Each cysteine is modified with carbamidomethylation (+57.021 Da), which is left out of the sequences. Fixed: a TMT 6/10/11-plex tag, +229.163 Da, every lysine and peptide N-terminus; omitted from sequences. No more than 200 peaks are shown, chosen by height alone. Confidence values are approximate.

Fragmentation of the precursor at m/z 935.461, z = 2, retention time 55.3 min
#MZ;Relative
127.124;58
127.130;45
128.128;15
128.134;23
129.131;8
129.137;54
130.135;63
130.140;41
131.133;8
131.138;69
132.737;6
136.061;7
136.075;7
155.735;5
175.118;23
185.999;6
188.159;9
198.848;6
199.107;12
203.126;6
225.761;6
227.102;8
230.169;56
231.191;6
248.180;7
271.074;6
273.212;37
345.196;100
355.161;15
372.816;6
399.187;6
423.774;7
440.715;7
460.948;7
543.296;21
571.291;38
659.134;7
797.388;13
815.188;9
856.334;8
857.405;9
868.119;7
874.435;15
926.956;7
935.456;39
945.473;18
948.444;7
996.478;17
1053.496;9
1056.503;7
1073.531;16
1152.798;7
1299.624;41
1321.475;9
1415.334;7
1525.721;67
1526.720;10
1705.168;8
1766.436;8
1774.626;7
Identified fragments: 175.118 (y(1) +R), 874.435 (y(9)), 945.473 (y(10) +A), 1073.531 (y(11) +Q), 1299.624 (y(13) +PE), 1525.721 (y(15) +PE), 345.196 (b(1) +D), 571.291 (b(3) +PE), 797.388 (b(5) +PE), 996.478 (b(7) +QA), 1053.496 (b(8) +G), 857.405 (y(9)-NH3), 1056.503 (y(11)-NH3), 543.296 (a(3)), 935.456 (p++), 199.107 (PE-CO internal), 227.102 (PE internal), 355.161 (PEQ internal), 230.169 (cleaved tag), 127.124 (tag reporter), 127.130 (tag reporter), 128.128 (tag reporter), 128.134 (tag reporter), 129.131 (tag reporter), 129.137 (tag reporter), 130.135 (tag reporter), 130.140 (tag reporter), 131.133 (tag reporter), 131.138 (tag reporter), 1526.720 (y(15) 13C)
Best match: DPEPEQAGPSSGVTNR, probability 90%
Modifications: only the fixed ones; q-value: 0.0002; Source protein: Ubiquitin carboxyl-terminal hydrolase 11 (USP11, P51784); Protein positions: 678-693; Protein's organism: Homo sapiens; Measured neutral mass: 1868.907 Da

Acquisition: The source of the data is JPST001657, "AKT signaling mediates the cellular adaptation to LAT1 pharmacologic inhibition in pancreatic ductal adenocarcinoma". Species sampled: Homo sapiens. Recorded for this sample: strain: MIA PaCa-2; material: cells. Proteins were digested with trypsin. Tandem mass spectra were obtained on Q Exactive.